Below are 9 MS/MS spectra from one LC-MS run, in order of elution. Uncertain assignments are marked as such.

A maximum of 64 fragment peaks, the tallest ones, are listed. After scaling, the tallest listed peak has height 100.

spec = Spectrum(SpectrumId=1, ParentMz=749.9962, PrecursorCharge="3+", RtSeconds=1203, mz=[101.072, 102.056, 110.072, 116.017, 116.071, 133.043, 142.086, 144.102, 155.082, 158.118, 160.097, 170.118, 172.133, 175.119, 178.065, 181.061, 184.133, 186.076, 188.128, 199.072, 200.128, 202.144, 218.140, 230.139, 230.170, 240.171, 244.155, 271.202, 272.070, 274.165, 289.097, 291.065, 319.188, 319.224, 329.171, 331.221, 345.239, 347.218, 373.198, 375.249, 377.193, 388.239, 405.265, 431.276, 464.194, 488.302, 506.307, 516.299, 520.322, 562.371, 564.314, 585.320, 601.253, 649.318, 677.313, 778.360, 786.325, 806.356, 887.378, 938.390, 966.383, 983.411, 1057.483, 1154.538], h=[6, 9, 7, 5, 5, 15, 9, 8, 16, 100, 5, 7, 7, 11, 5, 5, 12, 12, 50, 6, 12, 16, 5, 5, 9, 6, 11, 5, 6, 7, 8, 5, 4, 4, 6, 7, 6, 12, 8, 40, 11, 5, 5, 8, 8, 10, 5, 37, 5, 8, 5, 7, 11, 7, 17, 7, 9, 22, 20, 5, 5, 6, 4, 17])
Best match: [+229.1629]-TGQ[+0.9840]C[+57.0215]EC[+57.0215]QPGITGQHC[+57.0215]ER (strong)
Matched intensity: 28%
Backbone bonds with an ion: 12 of 16
Protein match: Laminin subunit gamma-1 (Lamc1, P02468)
Position in protein: 949-965
Peaks accounted for:
| m/z | ion |
|---|---|
| 175.119 | y1 |
| 464.194 | y3 |
| 601.253 | y4 |
| 786.325 | y6 |
| 887.378 | y7 |
| 1057.483 | y9 |
| 1154.538 | y10 |
| 331.221 | b1 |
| 388.239 | b2 |
| 677.313 | b4 |
| 806.356 | b5 |
| 966.383 | b6 |
| 649.318 | a4 |
| 778.360 | a5 |
| 938.390 | a6 |
| 101.072 | immonium Q |
| 102.056 | immonium E |
| 110.072 | immonium H |
| 133.043 | immonium C(cam) |
| 230.170 | intact tag |

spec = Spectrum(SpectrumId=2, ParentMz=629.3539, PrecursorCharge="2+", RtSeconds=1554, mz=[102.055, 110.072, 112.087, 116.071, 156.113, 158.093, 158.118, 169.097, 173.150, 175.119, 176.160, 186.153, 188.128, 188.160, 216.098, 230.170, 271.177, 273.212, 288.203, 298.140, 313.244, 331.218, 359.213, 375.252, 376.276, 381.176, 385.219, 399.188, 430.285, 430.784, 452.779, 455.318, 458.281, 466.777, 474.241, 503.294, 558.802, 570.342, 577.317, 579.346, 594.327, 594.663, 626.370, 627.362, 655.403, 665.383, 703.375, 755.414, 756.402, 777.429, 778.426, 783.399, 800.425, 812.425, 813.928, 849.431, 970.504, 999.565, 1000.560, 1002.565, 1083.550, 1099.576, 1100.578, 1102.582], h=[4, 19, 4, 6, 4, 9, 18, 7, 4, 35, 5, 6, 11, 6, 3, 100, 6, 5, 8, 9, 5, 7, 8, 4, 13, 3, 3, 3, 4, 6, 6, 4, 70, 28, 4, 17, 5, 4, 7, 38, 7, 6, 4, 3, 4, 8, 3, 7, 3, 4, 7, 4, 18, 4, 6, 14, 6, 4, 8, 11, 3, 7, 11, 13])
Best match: [+229.1629]-K[+100.0160]PAETNLR (strong)
Matched intensity: 47%
Backbone bonds with an ion: 6 of 7
Peaks accounted for:
| m/z | ion |
|---|---|
| 175.119 | y1 |
| 288.203 | y2 |
| 503.294 | y4 |
| 703.375 | y6 |
| 800.425 | y7 |
| 458.281 | b1 |
| 626.370 | b3 |
| 755.414 | b4 |
| 970.504 | b6 |
| 158.093 | y1-NH3 |
| 271.177 | y2-NH3 |
| 385.219 | y3-NH3 |
| 783.399 | y7-NH3 |
| 430.285 | a1 |
| 298.140 | int. PAE |
| 399.188 | int. PAET |
| 102.055 | immonium E |
| 112.087 | immonium R-NH3 |
| 230.170 | intact tag |

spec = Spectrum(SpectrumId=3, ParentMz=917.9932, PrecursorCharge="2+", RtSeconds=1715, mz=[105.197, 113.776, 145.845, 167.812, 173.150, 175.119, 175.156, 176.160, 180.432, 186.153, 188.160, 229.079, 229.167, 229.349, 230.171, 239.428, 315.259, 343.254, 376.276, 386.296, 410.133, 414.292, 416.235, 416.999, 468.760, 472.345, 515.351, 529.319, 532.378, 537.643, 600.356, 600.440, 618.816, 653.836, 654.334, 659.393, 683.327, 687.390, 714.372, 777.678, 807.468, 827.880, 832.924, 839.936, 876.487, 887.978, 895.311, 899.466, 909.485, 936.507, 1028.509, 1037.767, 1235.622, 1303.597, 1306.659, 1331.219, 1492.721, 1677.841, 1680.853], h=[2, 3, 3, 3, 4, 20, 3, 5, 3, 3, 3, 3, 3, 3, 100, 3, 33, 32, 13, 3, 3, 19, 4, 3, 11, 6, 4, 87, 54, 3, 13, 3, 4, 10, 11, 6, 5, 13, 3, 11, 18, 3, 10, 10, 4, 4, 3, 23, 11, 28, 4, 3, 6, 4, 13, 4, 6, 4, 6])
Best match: [+229.1629]-IADASPDEGW[+31.9898]K[+229.1629]R (strong)
Matched intensity: 75%
Backbone bonds with an ion: 9 of 11
Protein match: Titin (Ttn, A2ASS6)
Position in protein: 20328-20339
Peaks accounted for:
| m/z | ion |
|---|---|
| 175.119 | y1 |
| 532.378 | y2 |
| 807.468 | y4 |
| 936.507 | y5 |
| 1235.622 | y8 |
| 1306.659 | y9 |
| 653.836 | y9++ |
| 1492.721 | y11 |
| 343.254 | b1 |
| 414.292 | b2 |
| 529.319 | b3 |
| 600.356 | b4 |
| 687.390 | b5 |
| 899.466 | b7 |
| 1028.509 | b8 |
| 1303.597 | b10 |
| 515.351 | y2-NH3 |
| 315.259 | a1 |
| 386.296 | a2 |
| 659.393 | a5 |
| 230.171 | intact tag |
| 654.334 | y9++ M+1 |

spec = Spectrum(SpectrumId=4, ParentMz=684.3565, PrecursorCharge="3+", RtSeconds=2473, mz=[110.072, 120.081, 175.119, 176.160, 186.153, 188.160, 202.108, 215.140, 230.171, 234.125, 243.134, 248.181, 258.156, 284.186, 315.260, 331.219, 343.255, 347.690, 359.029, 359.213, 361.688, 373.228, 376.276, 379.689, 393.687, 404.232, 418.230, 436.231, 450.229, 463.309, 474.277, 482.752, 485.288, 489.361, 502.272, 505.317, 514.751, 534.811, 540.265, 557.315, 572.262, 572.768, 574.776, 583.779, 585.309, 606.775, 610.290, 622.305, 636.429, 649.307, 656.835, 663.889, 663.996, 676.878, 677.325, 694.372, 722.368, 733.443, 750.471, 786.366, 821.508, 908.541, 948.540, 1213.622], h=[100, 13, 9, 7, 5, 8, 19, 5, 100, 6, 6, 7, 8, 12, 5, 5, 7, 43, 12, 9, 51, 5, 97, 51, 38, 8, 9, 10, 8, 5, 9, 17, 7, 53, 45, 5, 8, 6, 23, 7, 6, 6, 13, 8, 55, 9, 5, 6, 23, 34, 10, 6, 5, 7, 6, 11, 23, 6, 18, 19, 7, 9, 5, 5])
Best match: [+229.1629]-EE[+14.0157]M[+15.9949]HLEDSANFIK[+229.1629] (weak); alternatively [+229.1629]-E[+14.0157]EM[+15.9949]HLEDSANFIK[+229.1629] (weak)
Protein match: Sarcoplasmic/endoplasmic reticulum calcium ATPase 2 (Atp2a2, O55143)
Position in protein: 573-585
Peaks accounted for, taking the likeliest candidate:
| m/z | ion |
|---|---|
| 376.276 | y1 |
| 489.361 | y2 |
| 636.429 | y3 |
| 750.471 | y4 |
| 821.508 | y5 |
| 908.541 | y6 |
| 359.213 | b1 |
| 502.272 | b2 |
| 649.307 | b3 |
| 786.366 | b4 |
| 393.687 | b4++ |
| 450.229 | b5++ |
| 514.751 | b6++ |
| 572.262 | b7++ |
| 733.443 | y4-NH3 |
| 585.309 | b3-CH4SO |
| 722.368 | b4-CH4SO |
| 606.775 | b8-H2O++ |
| 331.219 | a1 |
| 474.277 | a2 |
| 215.140 | int. LE-CO |
| 243.134 | int. LE |
| 110.072 | immonium H |
| 120.081 | immonium F |
| 230.171 | intact tag |
| 572.768 | b7++ M+1 |

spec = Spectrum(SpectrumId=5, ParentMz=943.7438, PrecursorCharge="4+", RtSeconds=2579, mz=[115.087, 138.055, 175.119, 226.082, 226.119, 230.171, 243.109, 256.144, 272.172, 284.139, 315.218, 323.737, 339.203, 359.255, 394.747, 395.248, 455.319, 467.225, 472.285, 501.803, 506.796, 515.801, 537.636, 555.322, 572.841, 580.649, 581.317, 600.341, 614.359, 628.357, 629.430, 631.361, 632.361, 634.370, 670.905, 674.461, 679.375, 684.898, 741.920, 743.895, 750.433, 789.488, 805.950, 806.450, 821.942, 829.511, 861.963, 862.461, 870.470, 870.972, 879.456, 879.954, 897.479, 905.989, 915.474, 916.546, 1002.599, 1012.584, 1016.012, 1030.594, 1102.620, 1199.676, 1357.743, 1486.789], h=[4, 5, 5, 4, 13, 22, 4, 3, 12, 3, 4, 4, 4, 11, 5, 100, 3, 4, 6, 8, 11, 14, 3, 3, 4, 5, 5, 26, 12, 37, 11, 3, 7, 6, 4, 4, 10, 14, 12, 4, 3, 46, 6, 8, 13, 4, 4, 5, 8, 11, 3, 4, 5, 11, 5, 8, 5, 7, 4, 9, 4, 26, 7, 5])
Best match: [+229.1629]-SK[+229.1629]DPGSPQLNQEAMADGVEGTPWSAEK[+229.1629]PR with an M+2 precursor (very strong)
Matched intensity: 85%
Backbone bonds with an ion: 21 of 28
Protein match: CapZ-interacting protein (Rcsd1, Q3UZA1)
Position in protein: 211-239
Peaks accounted for:
| m/z | ion |
|---|---|
| 175.119 | y1 |
| 272.172 | y2 |
| 629.430 | y3 |
| 315.218 | y3++ |
| 829.511 | y5 |
| 916.546 | y6 |
| 1102.620 | y7 |
| 1199.676 | y8 |
| 600.341 | y8++ |
| 1357.743 | y10 |
| 679.375 | y10++ |
| 1486.789 | y11 |
| 743.895 | y11++ |
| 821.942 | y13++ |
| 879.456 | y14++ |
| 1016.012 | y17++ |
| 674.461 | b2 |
| 789.488 | b3 |
| 395.248 | b3++ |
| 472.285 | b5++ |
| 1030.594 | b6 |
| 515.801 | b6++ |
| 628.357 | b8++ |
| 684.898 | b9++ |
| 741.920 | b10++ |
| 805.950 | b11++ |
| 870.470 | b12++ |
| 905.989 | b13++ |
| 1012.584 | b6-H2O |
| 506.796 | b6-H2O++ |
| 555.322 | b7-H2O++ |
| 861.963 | b12-NH3++ |
| 897.479 | b13-NH3++ |
| 1002.599 | a6 |
| 226.119 | int. PQ |
| 243.109 | int. NQ |
| 256.144 | int. PW-CO |
| 284.139 | int. PW |
| 339.203 | int. PQL |
| 455.319 | int. K[+229.1629]P |
| 467.225 | int. PGSPQ |
| 230.171 | intact tag |
| 806.450 | b11++ M+1 |
| 862.461 | b12-NH3++ M+1 |
| 870.972 | b12++ M+1 |
| 879.954 | y14++ M+1 |

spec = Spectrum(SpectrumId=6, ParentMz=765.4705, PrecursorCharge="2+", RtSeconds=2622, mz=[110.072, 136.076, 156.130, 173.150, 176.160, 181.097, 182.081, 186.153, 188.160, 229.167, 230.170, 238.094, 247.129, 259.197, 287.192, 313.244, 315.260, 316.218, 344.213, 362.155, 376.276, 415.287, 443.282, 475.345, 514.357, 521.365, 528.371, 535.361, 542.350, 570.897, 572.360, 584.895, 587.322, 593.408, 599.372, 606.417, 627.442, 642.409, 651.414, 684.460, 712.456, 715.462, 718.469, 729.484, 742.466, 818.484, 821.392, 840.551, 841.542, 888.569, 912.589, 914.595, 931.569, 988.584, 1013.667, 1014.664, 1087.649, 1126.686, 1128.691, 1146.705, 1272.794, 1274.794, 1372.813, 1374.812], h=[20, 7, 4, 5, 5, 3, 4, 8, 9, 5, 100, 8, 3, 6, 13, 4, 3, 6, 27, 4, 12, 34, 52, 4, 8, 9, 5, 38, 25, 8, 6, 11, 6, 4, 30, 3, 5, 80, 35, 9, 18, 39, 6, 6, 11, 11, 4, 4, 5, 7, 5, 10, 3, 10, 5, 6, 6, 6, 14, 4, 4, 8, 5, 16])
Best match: [+229.1629]-GGVVGIK[+100.0160]VDK[+229.1629] (moderate)
Peaks accounted for:
| m/z | ion |
|---|---|
| 376.276 | y1 |
| 818.484 | y4 |
| 931.569 | y5 |
| 988.584 | y6 |
| 1087.649 | y7 |
| 287.192 | b1 |
| 344.213 | b2 |
| 443.282 | b3 |
| 542.350 | b4 |
| 599.372 | b5 |
| 712.456 | b6 |
| 572.360 | y3-H2O |
| 259.197 | a1 |
| 316.218 | a2 |
| 415.287 | a3 |
| 514.357 | a4 |
| 684.460 | a6 |
| 230.170 | intact tag |

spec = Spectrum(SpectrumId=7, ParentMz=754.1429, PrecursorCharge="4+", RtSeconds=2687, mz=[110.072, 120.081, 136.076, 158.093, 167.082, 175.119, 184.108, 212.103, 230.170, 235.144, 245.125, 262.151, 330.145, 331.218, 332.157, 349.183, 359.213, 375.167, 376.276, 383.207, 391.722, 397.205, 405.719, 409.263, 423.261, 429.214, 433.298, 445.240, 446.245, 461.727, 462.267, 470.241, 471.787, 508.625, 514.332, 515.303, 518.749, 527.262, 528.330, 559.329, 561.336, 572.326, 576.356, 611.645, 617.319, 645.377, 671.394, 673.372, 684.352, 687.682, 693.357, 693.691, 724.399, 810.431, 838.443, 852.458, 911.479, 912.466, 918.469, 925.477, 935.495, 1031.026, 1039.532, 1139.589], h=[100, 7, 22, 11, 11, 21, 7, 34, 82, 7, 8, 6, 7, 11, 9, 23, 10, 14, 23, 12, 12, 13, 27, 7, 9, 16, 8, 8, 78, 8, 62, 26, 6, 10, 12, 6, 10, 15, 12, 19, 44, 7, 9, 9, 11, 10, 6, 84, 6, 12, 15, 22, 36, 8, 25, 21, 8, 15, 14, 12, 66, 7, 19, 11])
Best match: no peptide assigned

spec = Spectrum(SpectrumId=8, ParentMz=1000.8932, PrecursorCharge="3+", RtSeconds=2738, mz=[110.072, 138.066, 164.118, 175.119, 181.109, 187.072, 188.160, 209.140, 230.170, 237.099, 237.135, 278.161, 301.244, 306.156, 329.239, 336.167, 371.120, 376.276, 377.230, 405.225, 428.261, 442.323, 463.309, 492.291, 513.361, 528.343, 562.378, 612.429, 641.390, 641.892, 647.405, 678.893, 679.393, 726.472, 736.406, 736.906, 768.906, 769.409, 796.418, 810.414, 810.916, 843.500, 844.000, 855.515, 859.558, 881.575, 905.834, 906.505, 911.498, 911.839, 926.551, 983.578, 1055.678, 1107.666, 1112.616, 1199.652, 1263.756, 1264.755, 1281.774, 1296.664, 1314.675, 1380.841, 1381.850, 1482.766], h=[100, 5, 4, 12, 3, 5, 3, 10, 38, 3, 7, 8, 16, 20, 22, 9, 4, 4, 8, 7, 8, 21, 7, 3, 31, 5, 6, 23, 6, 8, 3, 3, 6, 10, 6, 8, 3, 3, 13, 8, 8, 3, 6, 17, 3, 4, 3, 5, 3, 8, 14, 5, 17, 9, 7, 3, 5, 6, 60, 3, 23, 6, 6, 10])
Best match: [+229.1629]-VLAVNEAGESDPAHVPEPVLVK[+229.1629]DR with an M+1 precursor (very strong)
Matched intensity: 79%
Backbone bonds with an ion: 18 of 23
Protein match: Titin (Ttn, A2ASS6)
Position in protein: 18978-19001
Peaks accounted for:
| m/z | ion |
|---|---|
| 175.119 | y1 |
| 647.405 | y3 |
| 859.558 | y5 |
| 1055.678 | y7 |
| 528.343 | y7++ |
| 1281.774 | y9 |
| 641.390 | y9++ |
| 1380.841 | y10 |
| 843.500 | y13++ |
| 329.239 | b1 |
| 442.323 | b2 |
| 513.361 | b3 |
| 612.429 | b4 |
| 726.472 | b5 |
| 855.515 | b6 |
| 926.551 | b7 |
| 983.578 | b8 |
| 1112.616 | b9 |
| 1199.652 | b10 |
| 1314.675 | b11 |
| 1482.766 | b13 |
| 810.414 | b14++ |
| 1263.756 | y9-H2O |
| 1264.755 | y9-NH3 |
| 1296.664 | b11-H2O |
| 301.244 | a1 |
| 187.072 | int. GE |
| 209.140 | int. HV-CO |
| 237.135 | int. HV |
| 306.156 | int. PAH |
| 405.225 | int. PAHV |
| 110.072 | immonium H |
| 230.170 | intact tag |
| 641.892 | y9++ M+1 |
| 810.916 | b14++ M+1 |
| 844.000 | y13++ M+1 |
| 1381.850 | y10 M+1 |

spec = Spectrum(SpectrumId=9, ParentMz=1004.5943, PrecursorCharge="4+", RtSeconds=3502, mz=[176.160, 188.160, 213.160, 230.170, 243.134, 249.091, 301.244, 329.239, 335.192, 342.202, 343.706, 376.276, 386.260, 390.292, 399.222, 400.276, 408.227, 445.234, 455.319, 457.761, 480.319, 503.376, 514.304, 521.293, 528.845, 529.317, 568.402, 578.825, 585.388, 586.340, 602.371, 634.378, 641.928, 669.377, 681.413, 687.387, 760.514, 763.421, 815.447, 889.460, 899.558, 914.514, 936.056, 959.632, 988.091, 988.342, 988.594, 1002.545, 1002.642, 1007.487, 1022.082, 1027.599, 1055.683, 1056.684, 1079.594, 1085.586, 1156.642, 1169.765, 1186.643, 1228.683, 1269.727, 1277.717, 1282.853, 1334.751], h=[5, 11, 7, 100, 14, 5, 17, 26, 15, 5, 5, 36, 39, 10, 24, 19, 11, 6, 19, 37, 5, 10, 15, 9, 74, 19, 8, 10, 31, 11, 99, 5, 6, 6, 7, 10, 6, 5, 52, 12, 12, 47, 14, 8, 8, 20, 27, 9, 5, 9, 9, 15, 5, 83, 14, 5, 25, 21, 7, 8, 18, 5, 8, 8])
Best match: [+229.1629]-VAEGTQVLELPFK[+229.1629]GDDITM[+15.9949]VLILPK[+229.1629]PEK[+229.1629] with an M+2 precursor (very strong)
Matched intensity: 75%
Backbone bonds with an ion: 19 of 27
Protein match: Antithrombin-III (Serpinc1, P32261)
Position in protein: 296-323
Peaks accounted for:
| m/z | ion |
|---|---|
| 376.276 | y1 |
| 602.371 | y3 |
| 959.632 | y4 |
| 480.319 | y4++ |
| 1056.684 | y5 |
| 528.845 | y5++ |
| 1169.765 | y6 |
| 585.388 | y6++ |
| 1282.853 | y7 |
| 641.928 | y7++ |
| 329.239 | b1 |
| 400.276 | b2 |
| 529.317 | b3 |
| 586.340 | b4 |
| 687.387 | b5 |
| 815.447 | b6 |
| 914.514 | b7 |
| 1027.599 | b8 |
| 1156.642 | b9 |
| 1269.727 | b10 |
| 936.056 | b13++ |
| 1022.082 | b15++ |
| 1079.594 | b16++ |
| 669.377 | b5-H2O |
| 301.244 | a1 |
| 988.091 | precursor-CH4SO++++ |
| 213.160 | int. VL |
| 243.134 | int. LE |
| 249.091 | int. TM[+15.9949] |
| 342.202 | int. VLE |
| 455.319 | int. PK[+229.1629] |
| 568.402 | int. LPK[+229.1629] |
| 681.413 | int. PK[+229.1629]PE |
| 889.460 | int. PFK[+229.1629]GDD |
| 230.170 | intact tag |
| 988.342 | precursor-CH4SO++++ M+1 |
| 988.594 | precursor-CH4SO++++ M+2 |

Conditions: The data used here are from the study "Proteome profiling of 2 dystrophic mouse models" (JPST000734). Biological source: Mus musculus. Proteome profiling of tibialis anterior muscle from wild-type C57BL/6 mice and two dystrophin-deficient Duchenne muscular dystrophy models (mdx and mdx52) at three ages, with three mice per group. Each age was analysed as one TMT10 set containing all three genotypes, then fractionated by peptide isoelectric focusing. The sample: strain: C57BL/6 background; material: tibialis anterior muscle; health: mixed: healthy and Duchenne muscular dystrophy models; time: 16 weeks of age; multiplexed genotypes: wild type, mdx, mdx52 (3 mice each); fraction: IEF fraction 49. For digestion, trypsin was used. The spectra come from Q Exactive, and fragmentation was by HCD.